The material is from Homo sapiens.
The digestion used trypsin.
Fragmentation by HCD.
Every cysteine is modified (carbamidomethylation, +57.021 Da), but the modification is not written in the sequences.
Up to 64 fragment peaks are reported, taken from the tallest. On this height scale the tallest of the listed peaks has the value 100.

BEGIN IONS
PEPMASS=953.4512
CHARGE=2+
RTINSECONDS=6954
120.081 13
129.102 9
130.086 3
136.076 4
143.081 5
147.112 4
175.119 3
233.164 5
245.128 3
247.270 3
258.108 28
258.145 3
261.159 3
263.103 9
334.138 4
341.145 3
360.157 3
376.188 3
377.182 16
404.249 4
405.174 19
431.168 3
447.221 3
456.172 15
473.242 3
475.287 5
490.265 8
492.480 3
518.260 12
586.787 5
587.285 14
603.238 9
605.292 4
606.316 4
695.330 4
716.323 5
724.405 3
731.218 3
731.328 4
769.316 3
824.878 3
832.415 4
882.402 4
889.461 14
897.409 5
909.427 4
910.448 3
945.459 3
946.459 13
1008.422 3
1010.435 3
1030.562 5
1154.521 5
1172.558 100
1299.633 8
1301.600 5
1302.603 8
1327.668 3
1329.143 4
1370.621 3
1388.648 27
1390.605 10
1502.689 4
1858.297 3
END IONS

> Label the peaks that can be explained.
y1 at 147.112; y3 at 404.249; y4 at 475.287; y7 at 832.415; y9 at 946.459; y11 at 1172.558; y11++ at 586.787; y12 at 1301.600; y13 at 1388.648; y16++ at 882.402; b2 at 143.081; b3 at 258.108; b4 at 405.174; b5 at 518.260; b6 at 605.292; y1-H2O at 129.102; y1-NH3 at 130.086; y2-H2O at 258.145; y13-H2O at 1370.621; y17-NH3++ at 909.427; b6-H2O at 587.285; b7-H2O at 716.323; a4 at 377.182; a5 at 490.265; internal FL-CO at 233.164; internal FL at 261.159; internal DF at 263.103; internal ADF at 334.138; internal PEGG at 341.145; internal DFL at 376.188; internal ADFL at 447.221; F immonium at 120.081; y12 M+1 at 1302.603

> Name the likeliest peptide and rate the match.
AADFLSEPEGGPEMAKEK, near certain